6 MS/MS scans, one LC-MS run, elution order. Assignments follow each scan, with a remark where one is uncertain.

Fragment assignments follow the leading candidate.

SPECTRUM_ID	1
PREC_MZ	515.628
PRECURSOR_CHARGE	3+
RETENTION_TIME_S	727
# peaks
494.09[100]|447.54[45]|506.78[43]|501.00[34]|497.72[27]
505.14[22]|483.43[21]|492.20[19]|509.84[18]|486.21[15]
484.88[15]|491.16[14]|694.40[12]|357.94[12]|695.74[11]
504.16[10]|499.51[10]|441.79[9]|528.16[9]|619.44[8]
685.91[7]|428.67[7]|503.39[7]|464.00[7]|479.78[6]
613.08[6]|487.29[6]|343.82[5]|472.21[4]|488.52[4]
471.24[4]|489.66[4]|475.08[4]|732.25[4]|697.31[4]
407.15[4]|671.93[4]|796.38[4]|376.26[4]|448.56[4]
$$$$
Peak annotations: 464.00 is b6++, 486.21 is a2, 491.16 is y4, 509.84 is precursor-H2O+++, 528.16 is b7++, 619.44 is y5, 685.91 is b10++, 697.31 is b4-NH3, 732.25 is y6
Matches:
1. (tmt)-QRAEVLQSTQR (very high)
Mods: a TMT 6/10/11-plex tag on the N-terminus
Backbone bonds with an ion: 4 of 10
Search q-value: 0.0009
Residues the ladder does not order: Q1-V5, S8-Q10

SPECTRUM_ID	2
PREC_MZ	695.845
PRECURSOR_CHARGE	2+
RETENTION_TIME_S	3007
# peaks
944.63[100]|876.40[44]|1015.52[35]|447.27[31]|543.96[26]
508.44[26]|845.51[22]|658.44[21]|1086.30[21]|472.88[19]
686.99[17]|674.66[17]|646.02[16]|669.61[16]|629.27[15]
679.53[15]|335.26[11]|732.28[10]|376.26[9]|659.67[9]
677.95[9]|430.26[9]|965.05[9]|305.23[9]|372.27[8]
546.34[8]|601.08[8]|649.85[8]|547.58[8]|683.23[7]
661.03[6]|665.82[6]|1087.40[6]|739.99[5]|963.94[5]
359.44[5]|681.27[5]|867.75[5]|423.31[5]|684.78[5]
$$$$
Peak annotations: 305.23 is y3, 359.44 is b1, 376.26 is y4, 430.26 is y5-NH3, 447.27 is y5, 546.34 is y6, 686.99 is precursor-H2O++, 845.51 is b6, 944.63 is b7, 1015.52 is b8 or y11-NH3
Matches:
1. (tmt)-EGMGQLVAANDG (very high)
Mods: a TMT 6/10/11-plex tag on the N-terminus
Backbone bonds with an ion: 5 of 11
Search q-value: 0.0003
Residues the ladder does not order: G2-L6, N10-G12

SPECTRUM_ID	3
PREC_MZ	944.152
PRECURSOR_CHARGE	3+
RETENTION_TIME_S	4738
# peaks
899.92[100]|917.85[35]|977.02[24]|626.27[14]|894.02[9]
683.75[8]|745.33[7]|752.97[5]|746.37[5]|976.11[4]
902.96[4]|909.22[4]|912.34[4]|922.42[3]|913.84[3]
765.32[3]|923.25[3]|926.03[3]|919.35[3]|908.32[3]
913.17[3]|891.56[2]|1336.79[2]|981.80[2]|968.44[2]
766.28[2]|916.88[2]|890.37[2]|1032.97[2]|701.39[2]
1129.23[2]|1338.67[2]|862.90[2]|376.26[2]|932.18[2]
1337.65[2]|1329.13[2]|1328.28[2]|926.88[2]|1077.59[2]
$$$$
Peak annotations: no assignments
Matches: no peptide assigned

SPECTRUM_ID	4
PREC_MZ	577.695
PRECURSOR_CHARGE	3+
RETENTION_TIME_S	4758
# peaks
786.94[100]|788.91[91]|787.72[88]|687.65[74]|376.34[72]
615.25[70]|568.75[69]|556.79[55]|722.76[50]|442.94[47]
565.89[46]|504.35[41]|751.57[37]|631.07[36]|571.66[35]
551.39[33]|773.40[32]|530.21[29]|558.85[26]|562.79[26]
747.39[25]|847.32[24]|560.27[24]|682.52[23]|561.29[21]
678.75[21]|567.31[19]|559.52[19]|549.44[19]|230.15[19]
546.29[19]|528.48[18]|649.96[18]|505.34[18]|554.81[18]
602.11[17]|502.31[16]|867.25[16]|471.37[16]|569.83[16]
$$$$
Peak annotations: 376.34 is y1, 442.94 is b6++, 471.37 is b2, 502.31 is y6++, 504.35 is y2, 505.34 is y2 iso1, 528.48 is b3, 558.85 is y7++, 571.66 is precursor-H2O+++, 615.25 is b4, 631.07 is y9++, 687.65 is y10++, 847.32 is y5
Matches:
1. (tmt)-QIGSLRPFVQK(tmt) (high)
Mods: a TMT 6/10/11-plex tag on the N-terminus and a TMT 6/10/11-plex tag on K11
Backbone bonds with an ion: 8 of 10
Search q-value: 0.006
Residues the ladder does not order: P7-V9

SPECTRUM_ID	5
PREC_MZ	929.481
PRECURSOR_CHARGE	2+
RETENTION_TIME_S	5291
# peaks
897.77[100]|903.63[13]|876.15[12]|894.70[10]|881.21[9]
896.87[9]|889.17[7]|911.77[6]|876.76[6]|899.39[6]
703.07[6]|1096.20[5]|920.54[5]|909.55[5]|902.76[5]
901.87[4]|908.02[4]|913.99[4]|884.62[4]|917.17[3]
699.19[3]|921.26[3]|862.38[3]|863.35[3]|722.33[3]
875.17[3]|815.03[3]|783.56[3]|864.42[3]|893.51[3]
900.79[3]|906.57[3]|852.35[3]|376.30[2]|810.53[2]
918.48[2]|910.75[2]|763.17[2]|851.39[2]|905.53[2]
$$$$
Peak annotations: 376.30 is y1, 722.33 is y4, 851.39 is y5, 894.70 is b6
Matches:
1. (tmt)-LM(ox)ASDMIESC(cam)VK(tmt) (low)
2. (tmt)-LMASDM(ox)IESC(cam)VK(tmt) (very low)
The fragments leave the site open.

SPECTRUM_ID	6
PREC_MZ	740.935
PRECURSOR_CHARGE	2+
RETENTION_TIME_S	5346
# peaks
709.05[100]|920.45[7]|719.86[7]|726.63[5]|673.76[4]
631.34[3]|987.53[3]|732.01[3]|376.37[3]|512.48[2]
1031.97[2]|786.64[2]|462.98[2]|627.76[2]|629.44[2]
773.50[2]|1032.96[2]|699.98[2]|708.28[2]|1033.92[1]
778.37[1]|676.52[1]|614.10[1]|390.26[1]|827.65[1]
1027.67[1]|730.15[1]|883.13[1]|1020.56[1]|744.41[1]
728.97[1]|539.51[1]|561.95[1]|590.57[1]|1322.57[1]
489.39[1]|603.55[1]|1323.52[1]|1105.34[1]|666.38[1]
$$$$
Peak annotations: 376.37 is y1, 631.34 is b4, 726.63 is b5-H2O, 732.01 is precursor-H2O++
Matches:
1. (tmt)-C(cam)AGLLM(ox)TLK(tmt) (high)
Mods: a TMT 6/10/11-plex tag on the N-terminus, carbamidomethylation on C1, oxidation on M6 and a TMT 6/10/11-plex tag on K9
Backbone bonds with an ion: 2 of 8
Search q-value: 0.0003
Residues the ladder does not order: C1-L4, L5-L8

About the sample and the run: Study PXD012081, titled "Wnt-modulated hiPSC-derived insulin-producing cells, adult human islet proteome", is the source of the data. Origin (species): Homo sapiens. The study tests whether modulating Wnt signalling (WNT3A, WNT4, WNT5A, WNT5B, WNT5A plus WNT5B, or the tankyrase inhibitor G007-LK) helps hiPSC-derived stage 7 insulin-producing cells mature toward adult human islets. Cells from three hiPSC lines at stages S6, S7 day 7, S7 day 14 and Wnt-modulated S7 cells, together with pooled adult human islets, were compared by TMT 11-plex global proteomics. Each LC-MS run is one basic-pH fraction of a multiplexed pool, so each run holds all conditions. The protease used was trypsin. Instrument: Orbitrap Fusion, CID. Fragment m/z values are accurate only to about 0.5.